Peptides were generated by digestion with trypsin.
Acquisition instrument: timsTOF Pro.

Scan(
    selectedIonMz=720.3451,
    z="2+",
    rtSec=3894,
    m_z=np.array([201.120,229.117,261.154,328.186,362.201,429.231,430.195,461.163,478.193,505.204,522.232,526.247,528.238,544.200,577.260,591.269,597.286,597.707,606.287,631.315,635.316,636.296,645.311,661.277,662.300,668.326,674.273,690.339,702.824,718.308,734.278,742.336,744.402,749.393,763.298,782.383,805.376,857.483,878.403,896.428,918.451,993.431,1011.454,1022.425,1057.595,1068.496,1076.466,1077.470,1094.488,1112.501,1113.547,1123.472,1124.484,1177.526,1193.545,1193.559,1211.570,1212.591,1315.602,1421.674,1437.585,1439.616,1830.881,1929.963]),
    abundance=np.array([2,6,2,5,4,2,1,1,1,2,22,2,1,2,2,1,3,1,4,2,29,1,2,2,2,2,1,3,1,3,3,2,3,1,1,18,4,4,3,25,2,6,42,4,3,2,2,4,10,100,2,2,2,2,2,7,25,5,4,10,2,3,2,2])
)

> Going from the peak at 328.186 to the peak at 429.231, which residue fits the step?
With a residue mass of 101.048, threonine (T) matches the gap of 101.045.

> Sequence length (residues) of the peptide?
It has 13 residues.

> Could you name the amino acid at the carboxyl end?
Lysine (K)

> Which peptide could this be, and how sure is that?
DIVTDNFLC[+57.0215]TGGK (confidence 99%)

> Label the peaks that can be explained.
201.120 (a(2)); 229.117 (b(2)); 261.154 (y(3)); 328.186 (b(3)); 362.201 (y(4)); 429.231 (b(4)); 430.195 (internal-VTDN); 478.193 (internal-TDNF); 505.204 (y(5)-NH3); 522.232 (y(5)); 526.247 (b(5)-H2O); 597.286 (y(11)-H2O^2); 606.287 (y(11)^2); 635.316 (y(6)); 782.383 (y(7)); 805.376 (b(7)); 896.428 (y(8)); 918.451 (b(8)); 1011.454 (y(9)); 1094.488 (y(10)-H2O); 1112.501 (y(10)); 1193.559 (y(11)-H2O); 1211.570 (y(11))